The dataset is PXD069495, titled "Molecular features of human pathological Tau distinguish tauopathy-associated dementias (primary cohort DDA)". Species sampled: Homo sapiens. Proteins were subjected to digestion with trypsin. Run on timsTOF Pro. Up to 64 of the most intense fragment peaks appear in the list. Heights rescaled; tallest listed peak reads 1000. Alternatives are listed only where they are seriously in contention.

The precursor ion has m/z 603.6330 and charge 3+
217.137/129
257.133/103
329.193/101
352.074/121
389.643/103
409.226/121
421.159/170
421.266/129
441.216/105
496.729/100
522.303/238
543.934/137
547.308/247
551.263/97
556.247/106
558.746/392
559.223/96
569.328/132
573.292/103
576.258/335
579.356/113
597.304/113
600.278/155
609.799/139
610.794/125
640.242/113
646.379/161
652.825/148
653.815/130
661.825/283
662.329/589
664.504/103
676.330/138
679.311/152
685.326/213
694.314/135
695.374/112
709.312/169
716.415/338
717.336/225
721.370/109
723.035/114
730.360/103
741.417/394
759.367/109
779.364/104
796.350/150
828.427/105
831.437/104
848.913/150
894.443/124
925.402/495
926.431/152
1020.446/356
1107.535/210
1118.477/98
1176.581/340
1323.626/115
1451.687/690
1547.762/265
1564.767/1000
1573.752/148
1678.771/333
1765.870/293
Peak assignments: 579.356: y5 | 716.415: y6 | 831.437: y7 | 661.825: y11 2+ | 1451.687: y12 | 1564.767: y13 | 609.799: y10-NH3 2+ | 652.825: y11-H2O 2+ | 717.336: y12-H2O 2+ | 1547.762: y13-NH3 | 1678.771: y14-NH3 | 685.326: b6-NH3 | 217.137: a2
Sequence: LMLESQEFDHFLATK
P(correct): 99%
Close rivals: none
Mods: none
Chemical formula: C82H125N19O25S
Calculated mass: 1807.8815 Da
Intensity explained: 31%
Bond coverage: 6 of 14
Precursor neutral mass: 1807.877 Da